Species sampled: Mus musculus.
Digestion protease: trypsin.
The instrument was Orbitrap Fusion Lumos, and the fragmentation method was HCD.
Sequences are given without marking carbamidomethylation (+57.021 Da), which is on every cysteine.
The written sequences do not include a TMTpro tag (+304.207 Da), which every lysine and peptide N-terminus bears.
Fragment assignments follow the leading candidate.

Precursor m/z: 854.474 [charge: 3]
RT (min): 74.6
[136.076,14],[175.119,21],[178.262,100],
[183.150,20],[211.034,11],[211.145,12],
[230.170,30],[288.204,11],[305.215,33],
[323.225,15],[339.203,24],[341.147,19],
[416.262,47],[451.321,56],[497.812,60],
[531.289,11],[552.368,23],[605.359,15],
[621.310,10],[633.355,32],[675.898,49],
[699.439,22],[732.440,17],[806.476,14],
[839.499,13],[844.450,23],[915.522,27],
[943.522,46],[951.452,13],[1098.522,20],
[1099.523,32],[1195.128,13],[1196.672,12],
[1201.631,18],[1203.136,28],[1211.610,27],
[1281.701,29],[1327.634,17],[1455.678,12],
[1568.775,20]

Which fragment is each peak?
175.119,y1
288.204,y2
416.262,y3
531.289,y4
951.452,y7
1098.522,y8
1211.610,y9
497.812,b4(2+)
675.898,b7(2+)
732.440,b8(2+)
136.076,immonium Y
305.215,intact tag

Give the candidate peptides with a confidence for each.
AKADIQDIFYQEDQIR
Estimated confidence: 0.90

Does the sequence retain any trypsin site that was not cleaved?
No cut occurred after K2, so the count is 1.

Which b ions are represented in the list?
b4, b7 and b8.

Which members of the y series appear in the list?
y1, y2, y3, y4, y7, y8 and y9.

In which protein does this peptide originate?
Small ribosomal subunit protein mS23 (Mrps23, Q8VE22), residues 56 to 71.